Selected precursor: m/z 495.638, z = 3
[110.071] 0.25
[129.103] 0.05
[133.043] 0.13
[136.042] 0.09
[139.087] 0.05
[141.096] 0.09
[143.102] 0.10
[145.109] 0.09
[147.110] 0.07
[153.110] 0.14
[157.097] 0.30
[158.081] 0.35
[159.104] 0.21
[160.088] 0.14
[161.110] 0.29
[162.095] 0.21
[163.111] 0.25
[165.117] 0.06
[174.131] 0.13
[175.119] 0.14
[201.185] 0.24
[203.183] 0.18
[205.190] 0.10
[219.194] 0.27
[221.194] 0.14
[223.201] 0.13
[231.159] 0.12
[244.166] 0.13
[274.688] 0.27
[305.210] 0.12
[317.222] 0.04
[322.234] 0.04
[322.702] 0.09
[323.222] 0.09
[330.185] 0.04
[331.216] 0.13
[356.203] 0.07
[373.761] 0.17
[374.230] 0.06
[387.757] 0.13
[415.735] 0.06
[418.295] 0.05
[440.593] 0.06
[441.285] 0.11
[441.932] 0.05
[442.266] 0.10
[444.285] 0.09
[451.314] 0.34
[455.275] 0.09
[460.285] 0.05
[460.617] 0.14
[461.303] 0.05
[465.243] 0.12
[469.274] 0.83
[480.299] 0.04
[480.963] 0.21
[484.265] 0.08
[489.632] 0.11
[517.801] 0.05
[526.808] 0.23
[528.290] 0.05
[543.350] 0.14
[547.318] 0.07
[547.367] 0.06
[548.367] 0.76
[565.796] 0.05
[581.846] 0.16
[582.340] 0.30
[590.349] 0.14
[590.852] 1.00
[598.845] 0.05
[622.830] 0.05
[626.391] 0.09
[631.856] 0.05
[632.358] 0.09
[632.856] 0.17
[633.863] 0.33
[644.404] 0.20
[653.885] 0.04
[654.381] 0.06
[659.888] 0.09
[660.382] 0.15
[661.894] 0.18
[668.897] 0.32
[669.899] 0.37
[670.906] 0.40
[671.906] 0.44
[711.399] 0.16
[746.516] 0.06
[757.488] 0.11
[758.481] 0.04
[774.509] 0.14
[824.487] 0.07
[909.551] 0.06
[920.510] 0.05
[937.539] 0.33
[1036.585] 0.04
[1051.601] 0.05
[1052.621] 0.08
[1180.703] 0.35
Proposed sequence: [+304.2054]-RVTIM[+31.9898]PK[+304.2054], 90%
Molecular formula: C51[13C]14H117N17[15N]2O17S; Share of listed intensity explained: 27%; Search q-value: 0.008; Measured neutral mass: 1483.892 Da
What each peak is: y1 451.31, y2 548.37, y2^2+ 274.69, y3 711.40, y3^2+ 356.20, y4 824.49, b1^2+ 231.16, b3^2+ 331.22, b4 774.51, b4^2+ 387.76, b5 937.54, b5^2+ 469.27, b6^2+ 517.80, b2-NH3 543.35, b3-NH3 644.40, b3-NH3^2+ 322.70, b4-NH3 757.49, b5-NH3 920.51, a4 746.52, precursor-H2O^3+ 489.63, intact tag 305.21

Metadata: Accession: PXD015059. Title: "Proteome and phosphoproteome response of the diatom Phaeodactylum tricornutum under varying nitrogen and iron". Source organism: Phaeodactylum tricornutum. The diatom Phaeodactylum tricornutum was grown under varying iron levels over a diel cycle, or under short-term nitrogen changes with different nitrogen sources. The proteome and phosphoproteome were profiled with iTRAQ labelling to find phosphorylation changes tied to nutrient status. Recorded for this sample: material: cells. Protease: trypsin. Recorded on LTQ Orbitrap Velos.